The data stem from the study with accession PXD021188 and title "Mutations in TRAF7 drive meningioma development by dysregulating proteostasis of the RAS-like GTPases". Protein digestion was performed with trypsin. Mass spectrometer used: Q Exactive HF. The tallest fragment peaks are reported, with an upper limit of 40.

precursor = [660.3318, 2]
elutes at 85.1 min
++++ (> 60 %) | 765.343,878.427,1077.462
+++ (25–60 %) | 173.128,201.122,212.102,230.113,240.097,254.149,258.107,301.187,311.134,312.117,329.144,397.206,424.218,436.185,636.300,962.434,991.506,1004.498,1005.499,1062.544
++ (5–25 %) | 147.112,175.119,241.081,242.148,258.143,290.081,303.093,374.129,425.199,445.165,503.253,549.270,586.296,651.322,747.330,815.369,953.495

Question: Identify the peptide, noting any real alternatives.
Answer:
- QEALIESLC[Carbamidomethyl]EK (0.99)

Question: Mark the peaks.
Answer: 147.112 (y1) | 173.128 (internal-SL-CO) | 201.122 (internal-SL) | 230.113 (a2) | 240.097 (b2-H2O) | 241.081 (b2-NH3) | 258.107 (b2) | 258.143 (y2-H2O) | 290.081 (internal-C[Carbamidomethyl]E) | 311.134 (b3-H2O) | 312.117 (b3-NH3) | 329.144 (b3) | 424.218 (b4-H2O) | 425.199 (b4-NH3) | 436.185 (y3) | 549.270 (y4) | 636.300 (y5) | 651.322 (prec-H2O(2+)) | 747.330 (y6-H2O) | 765.343 (y6) | 878.427 (y7) | 991.506 (y8) | 1062.544 (y9)

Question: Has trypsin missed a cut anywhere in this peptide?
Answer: No missed cleavages.

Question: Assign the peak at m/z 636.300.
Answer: Peak at m/z 636.300, assigned y5: the last 5 residues (SLCEK), charge 1+.

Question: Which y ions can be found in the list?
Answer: y1, y3, y4, y5, y6, y7, y8 and y9.